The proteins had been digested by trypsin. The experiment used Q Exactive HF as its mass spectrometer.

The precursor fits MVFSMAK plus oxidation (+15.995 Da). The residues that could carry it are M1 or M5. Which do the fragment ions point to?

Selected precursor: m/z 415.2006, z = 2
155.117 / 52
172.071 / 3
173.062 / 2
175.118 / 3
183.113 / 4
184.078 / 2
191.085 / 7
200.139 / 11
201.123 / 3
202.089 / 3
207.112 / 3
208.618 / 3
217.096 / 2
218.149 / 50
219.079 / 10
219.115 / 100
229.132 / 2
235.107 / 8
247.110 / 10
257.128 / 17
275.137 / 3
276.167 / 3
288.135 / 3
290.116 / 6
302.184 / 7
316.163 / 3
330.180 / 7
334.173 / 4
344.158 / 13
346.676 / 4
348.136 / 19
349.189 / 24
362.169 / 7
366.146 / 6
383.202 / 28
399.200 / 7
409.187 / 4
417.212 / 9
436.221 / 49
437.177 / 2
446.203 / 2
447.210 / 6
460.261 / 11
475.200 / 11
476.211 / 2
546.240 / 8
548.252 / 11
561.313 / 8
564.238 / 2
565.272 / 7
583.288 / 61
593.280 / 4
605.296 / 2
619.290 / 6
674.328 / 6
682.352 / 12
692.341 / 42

M1 fits y(3) at 349.189, y(4) at 436.221 and y(5) at 583.288; the alternative, M5, fails to. The modified site is M1, giving M[+15.9949]VFSMAK.

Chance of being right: 98%
Fragment matches:
183.113 → b(2)-64
191.085 → internal-SM-28
200.139 → y(2)-18
201.123 → y(2)-17
207.112 → internal-FS-28
217.096 → internal-FS-18
218.149 → y(2)
219.079 → internal-SM
219.115 → a(2)
235.107 → internal-FS
247.110 → b(2)
290.116 → internal-SMA
316.163 → internal-VFS-18
330.180 → b(3)-64
334.173 → internal-VFS
348.136 → internal-FSM-18
349.189 → y(3)
366.146 → internal-FSM
383.202 → prec-64^2+
417.212 → b(4)-64
436.221 → y(4)
548.252 → b(5)-64
583.288 → y(5)
619.290 → b(6)-64
682.352 → y(6)